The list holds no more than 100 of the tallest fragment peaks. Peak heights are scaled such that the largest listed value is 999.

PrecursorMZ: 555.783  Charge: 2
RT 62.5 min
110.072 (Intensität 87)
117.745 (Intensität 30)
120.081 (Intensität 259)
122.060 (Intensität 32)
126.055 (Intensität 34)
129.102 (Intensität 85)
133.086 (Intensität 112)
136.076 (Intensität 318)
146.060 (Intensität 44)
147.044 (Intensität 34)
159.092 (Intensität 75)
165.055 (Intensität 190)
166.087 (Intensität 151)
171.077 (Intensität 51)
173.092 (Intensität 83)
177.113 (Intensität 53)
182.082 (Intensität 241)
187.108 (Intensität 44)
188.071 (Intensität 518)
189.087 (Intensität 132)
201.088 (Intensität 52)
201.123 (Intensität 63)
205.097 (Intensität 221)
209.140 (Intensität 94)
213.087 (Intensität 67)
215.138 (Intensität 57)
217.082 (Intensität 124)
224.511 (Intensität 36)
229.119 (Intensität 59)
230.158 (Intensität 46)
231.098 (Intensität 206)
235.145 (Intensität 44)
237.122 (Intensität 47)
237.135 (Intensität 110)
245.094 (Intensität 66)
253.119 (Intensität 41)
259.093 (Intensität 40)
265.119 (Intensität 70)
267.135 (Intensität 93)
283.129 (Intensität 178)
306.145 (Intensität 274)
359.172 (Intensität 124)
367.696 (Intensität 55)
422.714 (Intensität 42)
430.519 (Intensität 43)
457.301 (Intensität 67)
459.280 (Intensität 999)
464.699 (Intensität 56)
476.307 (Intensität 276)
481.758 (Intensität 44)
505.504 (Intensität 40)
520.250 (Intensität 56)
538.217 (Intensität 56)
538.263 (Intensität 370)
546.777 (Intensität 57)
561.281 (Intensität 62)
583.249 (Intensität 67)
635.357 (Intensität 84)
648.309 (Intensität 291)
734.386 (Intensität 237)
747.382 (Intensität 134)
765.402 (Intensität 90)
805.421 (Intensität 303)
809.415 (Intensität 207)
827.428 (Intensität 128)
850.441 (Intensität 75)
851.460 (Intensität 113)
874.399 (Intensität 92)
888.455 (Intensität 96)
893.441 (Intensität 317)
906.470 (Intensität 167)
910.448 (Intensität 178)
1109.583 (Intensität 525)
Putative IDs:
1. HVATEPVATW (99%)
PTMs: none
Calculated mass: 1109.5506 Da
Share of listed intensity explained: 23%
From protein: Deoxyguanosine kinase, mitochondrial (DGUOK, Q16854)
Precursor neutral mass: 1109.551 Da
Peak assignments: imm(H) at 110.072 | imm(W) at 159.092 | y1+ at 205.097 | a2+ at 209.140 | b2+ at 237.135 | y2+ at 306.145 | y3-H2O+ at 359.172 | b7++ at 367.696 | b5-H2O+ at 520.250 | b5+ at 538.263 | precursor-H2O++ at 546.777 | b7+ at 734.386 | b8+ at 805.421 | b9-H2O+ at 888.455 | b9+ at 906.470
Probable second peptide in the scan: AEYVSAREW (2+, m/z 555.76): b2+ at 201.088 | y4+ at 561.281 | y5+ at 648.309 | y6+ at 747.382 | y7+ at 910.448

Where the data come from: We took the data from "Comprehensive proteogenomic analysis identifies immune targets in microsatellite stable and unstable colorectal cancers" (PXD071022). The sample comes from Homo sapiens. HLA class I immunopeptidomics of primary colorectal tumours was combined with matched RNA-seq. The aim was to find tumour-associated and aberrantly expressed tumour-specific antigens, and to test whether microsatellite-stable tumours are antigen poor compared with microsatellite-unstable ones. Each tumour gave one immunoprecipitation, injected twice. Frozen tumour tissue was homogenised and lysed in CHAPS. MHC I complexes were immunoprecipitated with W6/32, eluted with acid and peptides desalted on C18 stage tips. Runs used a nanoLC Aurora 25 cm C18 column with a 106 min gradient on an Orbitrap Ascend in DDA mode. Sample conditions: material: primary tumor tissue (large intestine); clinical group: colorectal adenocarcinoma; extract: HLA class I peptides (W6/32 immunoprecipitation). The workflow contained no protease digestion step. The instrument used was Orbitrap Ascend.